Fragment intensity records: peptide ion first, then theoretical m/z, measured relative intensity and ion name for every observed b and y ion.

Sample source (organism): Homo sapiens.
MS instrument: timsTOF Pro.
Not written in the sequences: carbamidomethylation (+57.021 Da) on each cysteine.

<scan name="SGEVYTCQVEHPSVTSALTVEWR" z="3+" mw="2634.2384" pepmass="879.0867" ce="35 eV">
<ms2>
<Peak mz="274.103" I="1.00" ion="b3"/>
<Peak mz="361.198" I="0.55" ion="y2"/>
<Peak mz="373.172" I="0.37" ion="b4"/>
<Peak mz="490.241" I="0.28" ion="y3"/>
<Peak mz="536.235" I="0.88" ion="b5"/>
<Peak mz="637.283" I="0.45" ion="b6"/>
<Peak mz="673.359" I="0.61" ion="y12^2"/>
<Peak mz="690.357" I="0.42" ion="y5"/>
<Peak mz="741.889" I="0.47" ion="y13^2"/>
<Peak mz="787.351" I="0.70" ion="b14^2"/>
<Peak mz="797.313" I="0.43" ion="b7"/>
<Peak mz="803.441" I="0.42" ion="y6"/>
<Peak mz="806.410" I="0.46" ion="y14^2"/>
<Peak mz="837.875" I="0.37" ion="b15^2"/>
<Peak mz="855.944" I="0.04" ion="y15^2"/>
<Peak mz="874.478" I="0.29" ion="y7"/>
<Peak mz="881.391" I="0.54" ion="b16^2"/>
<Peak mz="919.973" I="0.29" ion="y16^2"/>
<Peak mz="961.510" I="0.60" ion="y8"/>
<Peak mz="999.989" I="0.44" ion="y17^2"/>
<Peak mz="1050.513" I="0.83" ion="y18^2"/>
<Peak mz="1062.558" I="0.21" ion="y9"/>
<Peak mz="1073.510" I="0.41" ion="b20^2"/>
<Peak mz="1132.044" I="0.40" ion="y19^2"/>
<Peak mz="1153.483" I="0.27" ion="b10"/>
<Peak mz="1181.578" I="0.47" ion="y20^2"/>
<Peak mz="1246.100" I="0.33" ion="y21^2"/>
<Peak mz="1248.658" I="0.28" ion="y11"/>
<Peak mz="1345.711" I="0.16" ion="y12"/>
</ms2>
</scan>

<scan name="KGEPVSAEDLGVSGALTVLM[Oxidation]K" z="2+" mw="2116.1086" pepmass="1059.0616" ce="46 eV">
<ms2>
<Peak mz="315.166" I="0.72" ion="b3"/>
<Peak mz="407.232" I="0.76" ion="y3"/>
<Peak mz="506.301" I="0.80" ion="y4"/>
<Peak mz="511.287" I="0.07" ion="b5"/>
<Peak mz="607.348" I="0.22" ion="y5"/>
<Peak mz="669.357" I="0.30" ion="b7"/>
<Peak mz="791.470" I="0.48" ion="y7"/>
<Peak mz="798.399" I="1.00" ion="b8"/>
<Peak mz="913.426" I="0.34" ion="b9"/>
<Peak mz="1083.532" I="0.26" ion="b11"/>
<Peak mz="1182.600" I="0.34" ion="b12"/>
<Peak mz="1397.691" I="0.31" ion="b15"/>
<Peak mz="1448.766" I="0.47" ion="y14"/>
</ms2>
</scan>

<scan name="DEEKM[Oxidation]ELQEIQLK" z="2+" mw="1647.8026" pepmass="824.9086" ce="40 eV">
<ms2>
<Peak mz="501.340" I="0.43" ion="y4"/>
<Peak mz="630.382" I="0.63" ion="y5"/>
<Peak mz="758.441" I="0.62" ion="y6"/>
<Peak mz="778.292" I="0.95" ion="b6"/>
<Peak mz="871.525" I="1.00" ion="y7"/>
<Peak mz="1000.567" I="0.43" ion="y8"/>
<Peak mz="1147.603" I="0.28" ion="y9"/>
<Peak mz="1148.478" I="0.14" ion="b9"/>
<Peak mz="1389.620" I="0.25" ion="b11"/>
</ms2>
</scan>

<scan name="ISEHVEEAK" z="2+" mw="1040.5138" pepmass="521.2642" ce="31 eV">
<ms2>
<Peak mz="347.193" I="0.86" ion="y3"/>
<Peak mz="467.225" I="1.00" ion="b4"/>
<Peak mz="476.235" I="0.96" ion="y4"/>
<Peak mz="566.293" I="0.47" ion="b5"/>
<Peak mz="575.304" I="0.48" ion="y5"/>
<Peak mz="695.336" I="0.37" ion="b6"/>
<Peak mz="712.362" I="0.84" ion="y6"/>
<Peak mz="824.378" I="0.56" ion="b7"/>
<Peak mz="841.405" I="0.61" ion="y7"/>
<Peak mz="895.416" I="0.59" ion="b8"/>
<Peak mz="928.437" I="0.60" ion="y8"/>
</ms2>
</scan>

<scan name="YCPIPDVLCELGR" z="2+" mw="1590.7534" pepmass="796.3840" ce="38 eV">
<ms2>
<Peak mz="324.101" I="0.29" ion="b2"/>
<Peak mz="421.154" I="0.70" ion="b3"/>
<Peak mz="474.267" I="0.44" ion="y4"/>
<Peak mz="534.238" I="0.33" ion="b4"/>
<Peak mz="634.298" I="0.35" ion="y5"/>
<Peak mz="747.382" I="0.55" ion="y6"/>
<Peak mz="846.450" I="0.49" ion="y7"/>
<Peak mz="961.477" I="0.10" ion="y8"/>
<Peak mz="1058.530" I="1.00" ion="y9"/>
<Peak mz="1171.614" I="0.29" ion="y10"/>
<Peak mz="1268.667" I="0.25" ion="y11"/>
</ms2>
</scan>

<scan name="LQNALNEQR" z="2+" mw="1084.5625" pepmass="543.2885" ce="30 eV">
<ms2>
<Peak mz="242.150" I="0.18" ion="b2"/>
<Peak mz="303.178" I="0.36" ion="y2"/>
<Peak mz="356.193" I="0.12" ion="b3"/>
<Peak mz="427.230" I="0.11" ion="b4"/>
<Peak mz="432.220" I="0.33" ion="y3"/>
<Peak mz="546.263" I="0.19" ion="y4"/>
<Peak mz="659.347" I="0.22" ion="y5"/>
<Peak mz="730.384" I="0.34" ion="y6"/>
<Peak mz="844.427" I="1.00" ion="y7"/>
<Peak mz="972.486" I="0.11" ion="y8"/>
</ms2>
</scan>